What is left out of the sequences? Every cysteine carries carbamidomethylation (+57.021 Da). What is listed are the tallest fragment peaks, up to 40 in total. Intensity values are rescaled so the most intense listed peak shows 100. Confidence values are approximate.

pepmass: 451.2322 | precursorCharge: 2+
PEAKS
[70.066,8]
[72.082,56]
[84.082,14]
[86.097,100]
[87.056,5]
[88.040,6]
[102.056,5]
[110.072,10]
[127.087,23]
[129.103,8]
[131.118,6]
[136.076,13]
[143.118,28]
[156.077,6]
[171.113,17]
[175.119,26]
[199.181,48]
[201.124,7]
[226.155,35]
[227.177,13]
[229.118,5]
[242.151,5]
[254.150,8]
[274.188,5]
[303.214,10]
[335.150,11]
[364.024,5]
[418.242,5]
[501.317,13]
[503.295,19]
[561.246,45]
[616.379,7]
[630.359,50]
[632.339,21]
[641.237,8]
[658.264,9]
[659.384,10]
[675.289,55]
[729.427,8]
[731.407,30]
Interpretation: LINPECR
Confidence in the match: 0.95
Other contenders: none found
Intensity explained: 42%
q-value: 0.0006
Precursor neutral mass: 900.450 Da
Fragment annotation: immonium L/I 86.097; y5 675.289; a2 199.181; y4 561.246; y1 175.119; b2 227.177; y2 335.150; y5-NH3 658.264; immonium P 70.066; immonium E 102.056; immonium N 87.056

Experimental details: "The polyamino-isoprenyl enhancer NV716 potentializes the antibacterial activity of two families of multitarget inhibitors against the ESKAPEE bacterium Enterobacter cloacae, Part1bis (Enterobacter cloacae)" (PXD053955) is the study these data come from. The origin of the sample is Enterobacter cloacae. Sample conditions: strain: ATCC 23355; material: cell lysate; extract: streptavidin enrichment of click-labelled proteins. Peptides were generated by digestion with trypsin. The experiment used Q Exactive Plus as its mass spectrometer. These are deconvoluted peaks, so an ion of higher charge, the precursor included, can appear at its 1+ m/z.